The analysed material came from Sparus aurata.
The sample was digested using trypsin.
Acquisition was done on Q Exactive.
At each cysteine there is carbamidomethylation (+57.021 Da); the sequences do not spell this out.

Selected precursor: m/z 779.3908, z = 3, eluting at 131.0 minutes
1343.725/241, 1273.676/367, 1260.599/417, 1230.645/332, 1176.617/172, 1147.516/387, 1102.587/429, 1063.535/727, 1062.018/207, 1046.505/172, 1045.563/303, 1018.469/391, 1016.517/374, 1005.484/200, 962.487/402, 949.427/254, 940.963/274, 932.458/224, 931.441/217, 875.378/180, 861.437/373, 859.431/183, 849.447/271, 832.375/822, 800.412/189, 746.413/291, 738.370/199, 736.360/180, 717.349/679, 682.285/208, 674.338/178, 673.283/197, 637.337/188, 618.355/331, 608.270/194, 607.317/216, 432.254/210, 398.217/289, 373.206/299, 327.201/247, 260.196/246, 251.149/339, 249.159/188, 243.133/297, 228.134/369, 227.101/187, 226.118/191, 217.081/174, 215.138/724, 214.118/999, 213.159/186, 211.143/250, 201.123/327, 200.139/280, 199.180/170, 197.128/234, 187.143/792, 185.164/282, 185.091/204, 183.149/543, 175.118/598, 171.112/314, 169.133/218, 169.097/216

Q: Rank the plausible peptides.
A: VNLEYLESKLESVDGEEVQR - secure, 99%

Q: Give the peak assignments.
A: 175.118 (y(1)) | 717.349 (y(6)) | 832.375 (y(7)) | 931.441 (y(8)) | 1018.469 (y(9)) | 1147.516 (y(10)) | 1260.599 (y(11)) | 738.370 (y(13)++) | 859.431 (y(15)++) | 940.963 (y(16)++) | 1005.484 (y(17)++) | 1062.018 (y(18)++) | 214.118 (b(2)) | 327.201 (b(3)) | 861.437 (b(7))

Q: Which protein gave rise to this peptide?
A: Armadillo like helical domain containing 3 (ARMH3, A0A671TNX2), residues 71 to 90.

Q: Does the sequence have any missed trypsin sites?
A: Number missed: 1, directly after K9.

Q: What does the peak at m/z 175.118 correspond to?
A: The m/z 175.118 peak is y(1), meaning the last residue (R), charge 1+.

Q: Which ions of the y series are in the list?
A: y1, y6, y7, y8, y9, y10, y11, y13, y15, y16, y17 and y18.